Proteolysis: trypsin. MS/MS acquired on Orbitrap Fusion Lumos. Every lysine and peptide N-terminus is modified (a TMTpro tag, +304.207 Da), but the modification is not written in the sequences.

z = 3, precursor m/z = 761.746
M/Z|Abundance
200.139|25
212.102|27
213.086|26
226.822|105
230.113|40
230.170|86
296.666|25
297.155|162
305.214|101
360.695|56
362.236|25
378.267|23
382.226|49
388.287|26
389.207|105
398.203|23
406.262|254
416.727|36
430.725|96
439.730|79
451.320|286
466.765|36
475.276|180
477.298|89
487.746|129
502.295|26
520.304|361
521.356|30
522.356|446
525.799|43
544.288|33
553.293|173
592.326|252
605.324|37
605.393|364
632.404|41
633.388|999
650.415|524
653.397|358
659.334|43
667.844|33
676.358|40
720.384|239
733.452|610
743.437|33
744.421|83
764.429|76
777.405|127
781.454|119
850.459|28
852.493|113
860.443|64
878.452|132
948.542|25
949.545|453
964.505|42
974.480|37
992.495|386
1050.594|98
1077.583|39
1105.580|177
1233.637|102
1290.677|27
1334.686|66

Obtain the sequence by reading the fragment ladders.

For the precursor at m/z 761.746 in charge state 3+, the neutral mass is 2282.216 Da.

y fragments, read from the C-terminus, starting with one water and one proton (19.018):
y1 451.320: +432.302 = K(+304.21)
y2 522.356: +71.036 = A
y3 653.397: +131.041 = M
y4 781.454: +128.057 = Q
y5 852.493: +71.039 = A
y6 949.545: +97.052 = P
y7 1050.594: +101.049 = T
What remains between the final y ion and the whole peptide (MH+)? 1232.63 = a gap (residues unknown)

b series, N-terminal residue first, counted from a proton (1.007):
b1 406.262: +405.255 = T with the terminal +304.21
b2 477.298: +71.036 = A
b3 592.326: +115.028 = D
b4 720.384: +128.058 = Q
b5 777.405: +57.021 = G
b6 878.452: +101.047 = T
b7 992.495: +114.043 = N
b8 1105.580: +113.085 = L/I
b9 1233.637: +128.057 = Q
b10 1334.686: +101.049 = T

The matching sequence is TADQGTNIQTPAQMAK, which has a calculated mass of 2282.219 Da. Note that the steps do not separate L from I.

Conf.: 0.99
Peak annotations: 212.102: int(QT-H2O), 230.113: int(QT), 297.155: int(PAQ), 305.214: cleaved tag, 378.267: a1, 398.203: int(QTPA), 406.262: b1, 451.320: y1, 466.765: y6-NH3++, 475.276: y6++, 477.298: b2, 522.356: y2, 525.799: y7++, 592.326: b3, 653.397: y3, 720.384: b4, 764.429: y4-NH3, 777.405: b5, 781.454: y4, 850.459: a6, 852.493: y5, 860.443: b6-H2O, 878.452: b6, 949.545: y6, 964.505: a7, 974.480: b7-H2O, 992.495: b7, 1050.594: y7, 1077.583: a8, 1105.580: b8, 1233.637: b9, 1334.686: b10